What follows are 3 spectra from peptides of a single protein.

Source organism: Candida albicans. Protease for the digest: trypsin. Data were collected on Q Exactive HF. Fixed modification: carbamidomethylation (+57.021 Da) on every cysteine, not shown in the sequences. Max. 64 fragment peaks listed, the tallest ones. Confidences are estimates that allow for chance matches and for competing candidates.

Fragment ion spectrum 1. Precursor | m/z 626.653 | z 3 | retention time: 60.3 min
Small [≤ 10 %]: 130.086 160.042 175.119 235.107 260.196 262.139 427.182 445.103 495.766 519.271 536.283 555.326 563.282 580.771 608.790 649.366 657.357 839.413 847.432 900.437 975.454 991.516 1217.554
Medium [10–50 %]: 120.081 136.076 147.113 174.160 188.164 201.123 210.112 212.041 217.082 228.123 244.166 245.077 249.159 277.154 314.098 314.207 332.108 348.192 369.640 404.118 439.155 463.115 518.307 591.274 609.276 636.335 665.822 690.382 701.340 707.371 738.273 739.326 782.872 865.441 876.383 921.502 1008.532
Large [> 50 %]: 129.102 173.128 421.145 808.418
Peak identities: 120.081 (imm. F), 129.102 (y1-H2O), 130.086 (y1-NH3), 136.076 (imm. Y), 147.113 (y1), 173.128 (a2), 201.123 (b2), 262.139 (y2), 314.207 (b3), 348.192 (int IYA), 580.771 (y11++), 609.276 (y12++), 665.822 (y13++), 701.340 (y14++), 739.326 (y7), 782.872 (y15++), 839.413 (y16++), 876.383 (y8), 975.454 (y9), 1217.554 (y12)
Peptide matches:
1. SIIYALGGQVHFDSAGN[+0.9840]K - probable

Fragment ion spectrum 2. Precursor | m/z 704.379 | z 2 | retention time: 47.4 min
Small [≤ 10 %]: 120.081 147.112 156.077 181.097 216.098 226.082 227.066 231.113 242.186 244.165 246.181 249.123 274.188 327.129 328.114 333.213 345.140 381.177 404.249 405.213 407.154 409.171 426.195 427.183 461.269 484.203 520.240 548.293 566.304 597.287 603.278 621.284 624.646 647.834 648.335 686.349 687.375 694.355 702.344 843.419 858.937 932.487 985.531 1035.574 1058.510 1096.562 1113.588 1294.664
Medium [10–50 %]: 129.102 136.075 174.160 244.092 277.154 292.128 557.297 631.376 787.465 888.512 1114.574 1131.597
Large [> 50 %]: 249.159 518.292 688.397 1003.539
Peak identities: 129.102 (y1-H2O), 136.075 (imm. Y), 147.112 (y1), 216.098 (int GAS), 244.092 (int QD), 246.181 (y2), 249.159 (a2), 277.154 (b2), 292.128 (int YQ), 327.129 (int QDT-H2O), 333.213 (y3), 345.140 (int QDT), 404.249 (y4), 405.213 (b3), 407.154 (int YQD), 461.269 (y5), 518.292 (y6), 520.240 (b4), 557.297 (y12-H2O++), 566.304 (y12++), 603.278 (b5-H2O), 621.284 (b5), 631.376 (y7), 647.834 (y13++), 688.397 (y8), 702.344 (b6-H2O), 787.465 (y9), 888.512 (y10), 985.531 (y11-H2O), 1003.539 (y11), 1058.510 (b11-NH3), 1113.588 (y12-H2O), 1114.574 (y12-NH3), 1131.597 (y12), 1294.664 (y13)
Peptide matches:
1. LYQDTVGIGGASVK - secure

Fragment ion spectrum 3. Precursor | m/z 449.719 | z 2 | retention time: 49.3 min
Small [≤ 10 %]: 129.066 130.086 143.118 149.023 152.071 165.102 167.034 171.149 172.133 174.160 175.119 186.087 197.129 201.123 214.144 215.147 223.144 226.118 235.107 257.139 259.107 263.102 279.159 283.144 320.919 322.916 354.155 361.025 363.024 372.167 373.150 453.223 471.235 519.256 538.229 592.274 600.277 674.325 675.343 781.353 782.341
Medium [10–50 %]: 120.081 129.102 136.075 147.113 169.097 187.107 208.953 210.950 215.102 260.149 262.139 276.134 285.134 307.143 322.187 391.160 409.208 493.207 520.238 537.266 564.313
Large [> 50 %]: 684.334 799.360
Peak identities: 120.081 (imm. F), 129.102 (y1-H2O), 130.086 (y1-NH3), 147.113 (y1), 187.107 (a2), 215.102 (b2), 235.107 (int DF-CO), 262.139 (y2), 263.102 (int DF), 276.134 (int FQ), 391.160 (int DFQ), 409.208 (y3), 519.256 (y4-H2O), 520.238 (y4-NH3), 537.266 (y4), 538.229 (int DFQF), 684.334 (y5), 781.353 (y6-H2O), 782.341 (y6-NH3), 799.360 (y6)
Peptide matches:
1. VDFQFDK - secure

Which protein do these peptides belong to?
Secreted aspartic protease 6 (SAP6, Q5AC08).

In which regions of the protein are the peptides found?
LYQDTVGIGGASVK (170-183), SIIYALGGQVHFDSAGNK (309-326), VDFQFDK (338-344).

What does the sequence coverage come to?
Covered residues: 39/418 (9%).